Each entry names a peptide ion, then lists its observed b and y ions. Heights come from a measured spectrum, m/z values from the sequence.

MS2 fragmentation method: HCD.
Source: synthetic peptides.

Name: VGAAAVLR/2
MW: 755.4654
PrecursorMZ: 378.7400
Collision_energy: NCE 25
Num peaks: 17
157.097 49 b2
175.119 7 y1
228.134 26 b3
229.658 1 y4^2
265.176 3 y5^2
288.203 7 y2
299.171 5 b4
300.695 3 y6^2
329.206 1 y7^2
370.208 4 b5
387.271 18 y3
458.309 47 y4
469.277 1 b6
529.346 43 y5
582.361 1 b7
600.383 38 y6
657.404 100 y7

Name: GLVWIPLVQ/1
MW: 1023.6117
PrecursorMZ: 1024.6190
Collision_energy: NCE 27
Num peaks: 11
147.076 2 y1
171.113 1 b2
246.145 12 y2
270.181 14 b3
359.229 1 y3
456.282 100 y4
569.345 26 b5
666.397 5 b6
755.445 1 y6
779.481 4 b7
878.550 8 b8

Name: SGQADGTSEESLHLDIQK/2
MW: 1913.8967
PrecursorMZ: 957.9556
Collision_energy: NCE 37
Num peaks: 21
145.061 47 b2
147.113 22 y1
273.119 100 b3
275.171 26 y2
344.156 25 b4
388.255 25 y3
459.183 6 b5
503.282 49 y4
616.366 44 y5
753.425 68 y6
764.332 6 b15^2
866.509 11 y7
953.541 19 y8
1082.584 16 y9
1211.627 6 y10
1298.659 26 y11
1399.706 7 y12
1456.728 12 y13
1527.656 5 b15
1571.755 9 y14
1642.792 9 y15

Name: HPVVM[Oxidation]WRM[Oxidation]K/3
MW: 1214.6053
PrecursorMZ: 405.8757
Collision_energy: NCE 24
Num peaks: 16
147.113 11 y1
235.119 19 b2
294.148 2 y2
334.187 8 b3
392.186 2 y5^2
433.256 20 b4
441.720 11 y6^2
450.249 5 y3
461.739 2 b7^2
491.254 12 y7^2
535.257 2 b8^2
539.780 100 y8^2
580.291 2 b5
636.329 10 y4
783.364 7 y5
882.432 11 y6

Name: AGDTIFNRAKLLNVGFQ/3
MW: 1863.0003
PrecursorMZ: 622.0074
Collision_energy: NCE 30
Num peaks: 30
129.066 11 b2
147.076 100 y1
244.093 11 b3
294.145 27 y2
345.140 20 b4
351.166 4 y3
450.235 3 y4
458.225 7 b5
537.788 1 b10^2
564.278 1 y5
594.330 4 b11^2
605.293 1 b6
630.365 2 y11^2
650.872 3 b12^2
677.362 1 y6
703.899 9 y12^2
707.894 8 b13^2
757.428 3 b14^2
760.441 5 y13^2
785.939 13 b15^2
790.446 1 y7
810.965 6 y14^2
859.473 6 b16^2
868.478 5 y15^2
875.437 5 b8
896.989 6 y16^2
946.474 8 b9
1074.569 2 b10
1187.653 1 b11
1300.737 1 b12

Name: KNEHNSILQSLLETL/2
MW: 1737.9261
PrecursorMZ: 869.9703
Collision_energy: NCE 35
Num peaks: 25
132.102 26 y1
233.150 69 y2
362.192 7 y3
372.188 5 b3
412.206 12 b7^2
468.749 28 b8^2
475.276 3 y4
509.247 21 b4
532.778 46 b9^2
576.294 100 b10^2
623.290 16 b5
632.836 49 b11^2
675.392 5 y6
689.378 24 b12^2
710.322 15 b6
753.899 13 b13^2
803.451 1 y7
804.423 3 b14^2
823.406 42 b7
936.490 41 b8
1064.548 24 b9
1151.580 16 b10
1264.664 19 b11
1377.749 9 b12
1506.791 2 b13

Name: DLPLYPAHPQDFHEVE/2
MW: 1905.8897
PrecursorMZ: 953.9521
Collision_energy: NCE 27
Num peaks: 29
148.060 4 y1
229.118 10 b2
247.129 2 y2
326.171 44 b3
376.171 2 y3
439.255 46 b4
513.230 12 y4
569.252 2 y9^2
602.318 24 b5
653.297 23 y11^2
660.299 12 y5
699.371 1 b6
734.828 19 y12^2
766.370 35 b13^2
775.326 2 y6
791.370 1 y13^2
830.891 43 b14^2
839.897 100 y14^2
880.426 26 b15^2
896.439 12 y15^2
907.467 11 b8
1000.437 34 y8
1132.579 1 b10
1137.496 8 y9
1208.533 2 y10
1247.605 6 b11
1305.586 53 y11
1394.674 3 b12
1468.649 4 y12